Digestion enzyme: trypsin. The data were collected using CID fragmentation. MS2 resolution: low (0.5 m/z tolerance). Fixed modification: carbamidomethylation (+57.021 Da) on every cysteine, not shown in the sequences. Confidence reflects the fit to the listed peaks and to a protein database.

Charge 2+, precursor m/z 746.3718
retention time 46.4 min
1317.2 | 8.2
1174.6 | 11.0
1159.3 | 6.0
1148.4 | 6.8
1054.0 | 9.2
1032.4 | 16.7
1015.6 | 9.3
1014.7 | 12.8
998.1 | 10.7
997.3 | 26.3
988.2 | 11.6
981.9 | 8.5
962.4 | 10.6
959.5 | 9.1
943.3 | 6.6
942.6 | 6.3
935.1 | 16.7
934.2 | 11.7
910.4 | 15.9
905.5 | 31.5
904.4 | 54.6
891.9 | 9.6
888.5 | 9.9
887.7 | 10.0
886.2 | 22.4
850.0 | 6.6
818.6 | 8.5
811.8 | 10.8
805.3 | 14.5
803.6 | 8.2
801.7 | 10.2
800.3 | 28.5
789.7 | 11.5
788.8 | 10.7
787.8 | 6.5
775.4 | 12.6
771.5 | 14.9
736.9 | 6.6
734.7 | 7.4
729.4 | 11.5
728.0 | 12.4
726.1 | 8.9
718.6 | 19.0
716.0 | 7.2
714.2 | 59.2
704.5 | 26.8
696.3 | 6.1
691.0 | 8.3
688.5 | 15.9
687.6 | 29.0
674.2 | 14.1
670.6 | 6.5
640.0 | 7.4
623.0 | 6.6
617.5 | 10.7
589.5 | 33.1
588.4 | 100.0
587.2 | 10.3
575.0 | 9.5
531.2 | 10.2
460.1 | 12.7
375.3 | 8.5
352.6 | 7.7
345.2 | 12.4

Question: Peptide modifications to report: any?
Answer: No, none to report.

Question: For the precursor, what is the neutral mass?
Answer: 1490.729 Da, i.e. (m/z − 1.00728) × 2.

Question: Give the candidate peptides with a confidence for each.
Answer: SMVCDVLVGADGIR (99%)

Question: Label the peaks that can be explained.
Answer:
345.2: y3
460.1: y4 or b4-18
531.2: y5
575.0: b5-18
588.4: y6
589.5: y6 isotope
674.2: b6-18
687.6: y7
688.5: y7 isotope
800.3: y8
805.3: b7
904.4: b8
905.5: b8 isotope
943.3: b9-18
1014.7: y10
1015.6: y10 isotope
1032.4: b10
1174.6: y11

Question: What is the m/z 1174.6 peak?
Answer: m/z 1174.6 is assigned as y11, that is, the last 11 residues (CDVLVGADGIR), charge 1+.

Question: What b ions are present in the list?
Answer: b7, b8 and b10.

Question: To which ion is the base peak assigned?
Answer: m/z 588.4: y6, the last 6 residues (GADGIR), charge 1+.

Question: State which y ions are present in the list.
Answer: y3, y5, y6, y7, y8, y10 and y11.